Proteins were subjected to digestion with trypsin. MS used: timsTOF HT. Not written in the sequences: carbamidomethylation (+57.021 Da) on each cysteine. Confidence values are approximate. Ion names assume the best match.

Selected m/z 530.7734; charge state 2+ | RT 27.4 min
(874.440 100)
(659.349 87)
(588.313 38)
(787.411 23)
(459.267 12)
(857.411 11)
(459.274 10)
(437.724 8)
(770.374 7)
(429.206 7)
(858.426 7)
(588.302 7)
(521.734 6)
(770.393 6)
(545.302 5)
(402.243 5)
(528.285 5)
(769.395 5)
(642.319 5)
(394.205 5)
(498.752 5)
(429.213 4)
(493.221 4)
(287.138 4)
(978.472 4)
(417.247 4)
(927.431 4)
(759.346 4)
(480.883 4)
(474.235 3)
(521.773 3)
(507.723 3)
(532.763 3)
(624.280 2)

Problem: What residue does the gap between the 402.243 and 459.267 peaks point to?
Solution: Between the peaks lies a gap of 57.024, matching glycine (G), for which the residue mass is 57.021.

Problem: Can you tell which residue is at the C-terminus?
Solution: Arginine, written R.

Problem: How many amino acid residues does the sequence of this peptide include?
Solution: 10 residues long.

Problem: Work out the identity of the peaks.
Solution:
402.243,y3 +NIR
459.267,y4 +G
588.313,y5 +E
659.349,y6 +A
787.411,y7 +Q
394.205,y7²⁺
874.440,y8 +S
437.724,y8²⁺
642.319,y6-NH3
769.395,y7-H2O
770.374,y7-NH3
857.411,y8-NH3
429.206,y8-NH3²⁺
521.773,parent-H2O²⁺
287.138,internal SQA

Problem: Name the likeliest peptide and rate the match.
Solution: SVSQAEGNIR
Certainty: 99%
Runners-up: none found

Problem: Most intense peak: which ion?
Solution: Peak at m/z 874.440, assigned y8: the last 8 residues (SQAEGNIR), charge 1+.

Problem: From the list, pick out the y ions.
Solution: y3, y4, y5, y6, y7 and y8.